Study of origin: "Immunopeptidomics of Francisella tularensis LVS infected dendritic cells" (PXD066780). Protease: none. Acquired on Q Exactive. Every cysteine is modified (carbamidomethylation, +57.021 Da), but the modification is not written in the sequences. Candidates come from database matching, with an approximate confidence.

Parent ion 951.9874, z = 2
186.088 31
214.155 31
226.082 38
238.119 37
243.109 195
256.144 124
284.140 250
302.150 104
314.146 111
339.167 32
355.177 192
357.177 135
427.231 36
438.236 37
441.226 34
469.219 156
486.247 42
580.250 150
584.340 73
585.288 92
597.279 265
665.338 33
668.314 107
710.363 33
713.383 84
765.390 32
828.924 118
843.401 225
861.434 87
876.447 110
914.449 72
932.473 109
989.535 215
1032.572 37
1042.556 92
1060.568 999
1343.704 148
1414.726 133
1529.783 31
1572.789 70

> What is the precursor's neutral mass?
(m/z − 1.00728) × 2 = 1901.960 Da.

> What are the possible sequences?
KPGTTVEYLAPWANQID
Conf.: secure, 99%

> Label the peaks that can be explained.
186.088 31 internal AN
214.155 31 ?
226.082 38 ?
238.119 37 ?
243.109 195 internal NQ
256.144 124 internal PW-CO
284.140 250 internal PW
302.150 104 ?
314.146 111 internal ANQ
339.167 32 ?
355.177 192 internal APW
357.177 135 y3-H2O
427.231 36 internal ANQI
438.236 37 ?
441.226 34 ?
469.219 156 internal PWAN
486.247 42 ?
580.250 150 ?
584.340 73 b6
585.288 92 internal PGTTVE
597.279 265 internal PWANQ
665.338 33 ?
668.314 107 ?
710.363 33 internal PWANQI
713.383 84 b7
765.390 32 ?
828.924 118 b15++
843.401 225 y7
861.434 87 ?
876.447 110 b8
914.449 72 ?
932.473 109 ?
989.535 215 b9
1032.572 37 a10
1042.556 92 b10-H2O
1060.568 999 b10
1343.704 148 b12
1414.726 133 b13
1529.783 31 ?
1572.789 70 ?